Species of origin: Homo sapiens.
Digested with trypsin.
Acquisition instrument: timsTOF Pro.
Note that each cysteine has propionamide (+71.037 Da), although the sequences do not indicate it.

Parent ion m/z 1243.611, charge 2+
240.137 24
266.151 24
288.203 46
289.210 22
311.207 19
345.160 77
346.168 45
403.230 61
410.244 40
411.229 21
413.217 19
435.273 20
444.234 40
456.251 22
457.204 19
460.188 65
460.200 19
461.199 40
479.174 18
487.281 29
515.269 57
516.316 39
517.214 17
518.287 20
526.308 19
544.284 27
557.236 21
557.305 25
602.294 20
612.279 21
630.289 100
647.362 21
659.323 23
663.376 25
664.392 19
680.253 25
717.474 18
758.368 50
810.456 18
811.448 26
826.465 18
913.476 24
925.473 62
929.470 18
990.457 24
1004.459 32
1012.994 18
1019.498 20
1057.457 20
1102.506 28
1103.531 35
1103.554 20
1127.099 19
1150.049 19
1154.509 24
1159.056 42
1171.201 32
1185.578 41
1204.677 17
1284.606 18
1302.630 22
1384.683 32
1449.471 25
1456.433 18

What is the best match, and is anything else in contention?
GICVADPFEVTVMQDFFIDLR
Match confidence: confident, 99%

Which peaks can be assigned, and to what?
- 288.203: y(2)
- 345.160: b(3)
- 403.230: y(3)
- 444.234: b(4)
- 460.188: int(CVAD)
- 515.269: b(5)
- 516.316: y(4)
- 602.294: a(6)
- 612.279: b(6)-H2O
- 630.289: b(6)
- 663.376: y(5)
- 810.456: y(6)
- 925.473: y(7)
- 1012.994: y(17)-H2O 2+
- 1102.506: b(10)
- 1150.049: y(19)-NH3 2+
- 1185.578: b(11)-H2O
- 1284.606: b(12)-H2O
- 1302.630: b(12)
- 1384.683: y(11)

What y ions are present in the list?
y2, y3, y4, y5, y6, y7 and y11.

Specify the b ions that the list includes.
b3, b4, b5, b6, b10 and b12.

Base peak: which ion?
What appears at m/z 630.289 is b(6), namely the first 6 residues (GICVAD), charge 1+.

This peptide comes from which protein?
Complement C3 (C3, P01024), residues 814 to 834.